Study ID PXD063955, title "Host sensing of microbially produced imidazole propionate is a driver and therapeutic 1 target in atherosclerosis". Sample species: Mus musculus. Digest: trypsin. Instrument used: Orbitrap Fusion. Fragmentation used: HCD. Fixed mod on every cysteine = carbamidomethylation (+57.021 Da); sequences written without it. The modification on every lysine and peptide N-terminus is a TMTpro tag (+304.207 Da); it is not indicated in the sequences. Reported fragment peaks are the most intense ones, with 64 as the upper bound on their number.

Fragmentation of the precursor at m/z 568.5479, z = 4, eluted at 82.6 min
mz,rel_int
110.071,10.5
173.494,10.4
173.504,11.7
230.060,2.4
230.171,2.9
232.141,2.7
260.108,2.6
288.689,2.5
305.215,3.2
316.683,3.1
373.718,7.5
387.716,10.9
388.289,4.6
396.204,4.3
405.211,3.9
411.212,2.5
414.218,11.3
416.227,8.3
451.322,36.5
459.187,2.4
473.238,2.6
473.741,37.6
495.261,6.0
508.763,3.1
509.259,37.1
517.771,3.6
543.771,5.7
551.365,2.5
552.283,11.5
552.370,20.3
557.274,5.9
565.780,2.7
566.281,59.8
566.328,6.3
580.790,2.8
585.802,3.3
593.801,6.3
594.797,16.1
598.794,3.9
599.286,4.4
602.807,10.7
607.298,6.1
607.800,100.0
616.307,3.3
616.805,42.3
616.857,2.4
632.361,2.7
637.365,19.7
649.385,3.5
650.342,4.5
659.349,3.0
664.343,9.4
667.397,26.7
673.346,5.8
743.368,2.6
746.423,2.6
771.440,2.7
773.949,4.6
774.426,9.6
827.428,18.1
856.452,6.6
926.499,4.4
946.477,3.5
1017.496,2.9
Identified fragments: [(451.32, "y1+ +K"), (552.37, "y2+ +T"), (667.40, "y3+ +N(deam)"), (827.43, "y4+ +C"), (414.22, "y4++"), (926.50, "y5+ +V"), (566.33, "b2+ +FN"), (637.37, "b3+ +A"), (774.43, "b4+ +H"), (387.72, "b4++"), (416.23, "b5++ +G"), (946.48, "b6+ +D"), (473.74, "b6++"), (509.26, "b7++ +A"), (566.28, "b8++ +N"), (616.81, "b9++ +T"), (673.35, "b10++ +I"), (649.39, "y3-H2O+"), (405.21, "y4-H2O++"), (557.27, "b8-H2O++"), (607.80, "b9-H2O++"), (664.34, "b10-H2O++"), (260.11, "internal VC"), (110.07, "immonium H"), (305.22, "intact tag")]
Ranking: {"FNAHGDANTIVCN(deam)TK": "99%"}
Mods: deamidation on N13
Formula: C85[13C]14H157N23[15N]4O31S
Theoretical neutral mass: 2270.1611 Da
Mass error: +0.6 ppm
Bond coverage: 13 of 14
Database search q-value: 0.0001
Residues whose order the peaks leave open: F1-N2